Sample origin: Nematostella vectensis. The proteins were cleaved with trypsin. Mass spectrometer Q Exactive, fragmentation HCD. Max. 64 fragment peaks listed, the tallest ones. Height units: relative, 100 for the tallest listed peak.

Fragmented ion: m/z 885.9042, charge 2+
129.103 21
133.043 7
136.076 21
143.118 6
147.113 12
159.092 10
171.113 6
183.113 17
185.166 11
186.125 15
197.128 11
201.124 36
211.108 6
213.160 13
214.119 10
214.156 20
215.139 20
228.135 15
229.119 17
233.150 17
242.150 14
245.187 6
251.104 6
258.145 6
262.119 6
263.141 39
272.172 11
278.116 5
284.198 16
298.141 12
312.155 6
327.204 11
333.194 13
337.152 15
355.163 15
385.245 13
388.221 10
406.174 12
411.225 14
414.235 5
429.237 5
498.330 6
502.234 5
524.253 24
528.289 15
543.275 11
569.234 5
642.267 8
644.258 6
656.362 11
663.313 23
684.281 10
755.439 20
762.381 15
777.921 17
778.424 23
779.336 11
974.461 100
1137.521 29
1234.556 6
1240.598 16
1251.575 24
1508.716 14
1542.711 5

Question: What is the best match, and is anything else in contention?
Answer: EVSGFNYPDVSNEWK
Chance of being right: 90%

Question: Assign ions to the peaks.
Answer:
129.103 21 y1-H2O
133.043 7 unknown
136.076 21 Y immonium
143.118 6 unknown
147.113 12 y1
159.092 10 W immonium
171.113 6 unknown
183.113 17 unknown
185.166 11 unknown
186.125 15 unknown
197.128 11 unknown
201.124 36 a2
211.108 6 b2-H2O
213.160 13 unknown
214.119 10 unknown
214.156 20 unknown
215.139 20 unknown
228.135 15 unknown
229.119 17 b2
233.150 17 unknown
242.150 14 unknown
245.187 6 unknown
251.104 6 unknown
258.145 6 unknown
262.119 6 unknown
263.141 39 unknown
272.172 11 unknown
278.116 5 unknown
284.198 16 unknown
298.141 12 b3-H2O
312.155 6 internal PDV
327.204 11 unknown
333.194 13 y2
337.152 15 unknown
355.163 15 b4-H2O
385.245 13 unknown
388.221 10 unknown
406.174 12 internal SGFN
411.225 14 unknown
414.235 5 unknown
429.237 5 unknown
498.330 6 unknown
502.234 5 b5-H2O
524.253 24 unknown
528.289 15 unknown
543.275 11 unknown
569.234 5 unknown
642.267 8 unknown
644.258 6 unknown
656.362 11 unknown
663.313 23 y5
684.281 10 unknown
755.439 20 unknown
762.381 15 y6
777.921 17 unknown
778.424 23 unknown
779.336 11 b7-H2O
974.461 100 y8
1137.521 29 y9
1234.556 6 unknown
1240.598 16 unknown
1251.575 24 y10
1508.716 14 unknown
1542.711 5 unknown

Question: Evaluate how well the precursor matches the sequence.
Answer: Against the calculated m/z of 885.9021, the error is +2.4 ppm.

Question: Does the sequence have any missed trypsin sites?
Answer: Missed cleavages: none.

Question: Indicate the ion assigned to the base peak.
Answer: The peak at m/z 974.461 is y8: the last 8 residues (PDVSNEWK), charge 1+.